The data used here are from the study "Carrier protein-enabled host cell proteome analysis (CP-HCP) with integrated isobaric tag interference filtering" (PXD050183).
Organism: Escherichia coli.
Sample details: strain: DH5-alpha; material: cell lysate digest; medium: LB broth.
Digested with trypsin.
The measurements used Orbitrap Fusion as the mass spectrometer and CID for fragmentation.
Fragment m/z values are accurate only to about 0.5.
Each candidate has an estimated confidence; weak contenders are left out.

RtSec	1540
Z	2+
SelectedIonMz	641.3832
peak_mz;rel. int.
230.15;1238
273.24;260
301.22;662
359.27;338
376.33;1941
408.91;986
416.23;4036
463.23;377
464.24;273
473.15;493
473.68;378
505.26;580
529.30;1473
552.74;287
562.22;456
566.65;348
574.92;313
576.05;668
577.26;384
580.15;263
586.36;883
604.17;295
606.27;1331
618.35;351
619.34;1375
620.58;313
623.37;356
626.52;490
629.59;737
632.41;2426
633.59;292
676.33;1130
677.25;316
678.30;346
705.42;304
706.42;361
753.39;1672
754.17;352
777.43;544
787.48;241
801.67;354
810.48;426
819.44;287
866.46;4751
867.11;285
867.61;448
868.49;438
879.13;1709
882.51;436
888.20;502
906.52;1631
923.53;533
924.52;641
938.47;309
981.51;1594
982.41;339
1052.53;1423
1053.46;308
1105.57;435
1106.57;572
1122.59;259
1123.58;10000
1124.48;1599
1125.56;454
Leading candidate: [+229.1629]-ADLFTEK[+229.1629]
P(correct): 99%
Monoisotopic mass: 1280.7382 Da | Precursor error: +10.6 ppm | Explained intensity: 42% | Bond coverage: 6 of 6 | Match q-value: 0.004 | Source protein: Cysteine synthase A (cysK, P0ABK6) | Location: 313-319 | Species: Escherichia coli | Measured neutral mass: 1280.752 Da | Termini: one end was not made by the enzyme | Order taken from the database: none
Peaks accounted for:
a1+: 273.24
b1+: 301.22
y1-NH3+: 359.27
y1+: 376.33
b2+: 416.23
y2+: 505.26
b3+: 529.30
y3+: 606.27
precursor-H2O++: 632.41
b4+: 676.33
b4+ iso1: 677.25
y4+: 753.39
b5+: 777.43
y5+: 866.46
b6+: 906.52
y6+: 981.51
y6+ iso1: 982.41